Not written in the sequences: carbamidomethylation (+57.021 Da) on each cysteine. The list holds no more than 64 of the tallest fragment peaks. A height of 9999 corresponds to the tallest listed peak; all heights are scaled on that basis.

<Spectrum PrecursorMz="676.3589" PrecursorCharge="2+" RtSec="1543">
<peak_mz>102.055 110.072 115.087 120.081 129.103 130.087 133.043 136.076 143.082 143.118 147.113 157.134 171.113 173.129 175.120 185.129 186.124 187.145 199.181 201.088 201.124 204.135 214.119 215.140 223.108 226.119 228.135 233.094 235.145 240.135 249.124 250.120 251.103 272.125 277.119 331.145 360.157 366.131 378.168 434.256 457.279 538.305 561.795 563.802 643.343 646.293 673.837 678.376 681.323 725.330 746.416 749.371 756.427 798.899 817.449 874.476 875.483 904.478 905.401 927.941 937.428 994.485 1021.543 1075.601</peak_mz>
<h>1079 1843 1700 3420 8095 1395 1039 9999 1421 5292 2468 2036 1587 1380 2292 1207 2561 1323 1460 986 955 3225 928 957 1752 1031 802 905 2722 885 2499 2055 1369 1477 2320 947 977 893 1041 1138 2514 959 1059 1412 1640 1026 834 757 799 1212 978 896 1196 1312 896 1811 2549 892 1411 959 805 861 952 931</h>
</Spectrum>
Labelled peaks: 147.11 -> y1, 204.14 -> y2, 875.48 -> y8, 1075.60 -> y10, 538.31 -> y10^2+, 277.12 -> b2, 378.17 -> b3, 129.10 -> y1-H2O, 130.09 -> y1-NH3, 186.12 -> y2-H2O, 756.43 -> y7-H2O, 360.16 -> b3-H2O, 249.12 -> a2, 102.06 -> Imm-E, 120.08 -> Imm-F
Best match: FETVTDKDVLGK
Confidence in the match: 90%
PTMs: none
Monoisotopic mass: 1350.7031 Da
Explained intensity: 32%
Cleavages seen: 5 of 11
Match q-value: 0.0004

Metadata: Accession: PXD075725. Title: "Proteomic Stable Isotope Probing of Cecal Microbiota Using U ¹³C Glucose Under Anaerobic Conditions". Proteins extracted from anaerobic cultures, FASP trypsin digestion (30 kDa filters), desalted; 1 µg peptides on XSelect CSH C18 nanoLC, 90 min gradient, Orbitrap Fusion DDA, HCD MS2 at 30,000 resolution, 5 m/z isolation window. Protease used: trypsin. Measured on Orbitrap Fusion Lumos (HCD).